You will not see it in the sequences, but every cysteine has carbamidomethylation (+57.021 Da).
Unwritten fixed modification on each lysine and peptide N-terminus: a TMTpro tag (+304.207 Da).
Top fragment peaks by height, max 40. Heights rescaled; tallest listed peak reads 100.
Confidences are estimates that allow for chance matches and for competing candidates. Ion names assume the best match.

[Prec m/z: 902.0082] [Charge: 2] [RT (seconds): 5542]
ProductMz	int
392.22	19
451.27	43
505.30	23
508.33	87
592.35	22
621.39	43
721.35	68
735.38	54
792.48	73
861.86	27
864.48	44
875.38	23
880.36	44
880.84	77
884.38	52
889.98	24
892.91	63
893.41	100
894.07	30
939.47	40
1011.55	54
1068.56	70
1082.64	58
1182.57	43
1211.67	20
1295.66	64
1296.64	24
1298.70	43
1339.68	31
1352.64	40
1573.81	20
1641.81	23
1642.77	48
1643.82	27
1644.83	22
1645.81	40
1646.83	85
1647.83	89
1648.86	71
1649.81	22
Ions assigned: 392.22 -> b1; 451.27 -> y1; 505.30 -> b2; 508.33 -> y2; 592.35 -> b3; 621.39 -> y3; 721.35 -> b4; 735.38 -> y4; 792.48 -> b5; 864.48 -> y5; 892.91 -> precursor-18(2+); 939.47 -> b6; 1011.55 -> y6; 1068.56 -> b7; 1082.64 -> y7; 1182.57 -> b8; 1211.67 -> y8; 1295.66 -> b9; 1296.64 -> b9 isotope; 1298.70 -> y9; 1352.64 -> b10
Candidate sequences: {"SLSEAFENLGK": 0.99}
Theoretical neutral mass: 1802.0071 Da
Intensity explained: 54%
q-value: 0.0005
Protein: Holliday junction recognition protein (HJURP, Q8NCD3)
Position in protein: 496-506
Neutral mass: 1802.002 Da

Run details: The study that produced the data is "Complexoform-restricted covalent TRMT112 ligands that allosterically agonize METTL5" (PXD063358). The sample was prepared from Homo sapiens. Conditions of this sample: strain: Ramos; material: cells; extract: streptavidin enrichment of probe-labelled proteins (protein-directed ABPP); method: TMT multiplex, MS3, Orbitrap; multiplexed conditions: DMSO or competitors FWG-1A, FWG-1B, FWG-2A, FWG-2B (50 µM, 3 h) followed by alkyne probes FWG-3A, FWG-3B, FWG-4A, FWG-4B (10 µM, 1 h); fraction: 08. Protease for the digest: trypsin. Fragmentation method: CID. Fragment m/z values are accurate only to about 0.5.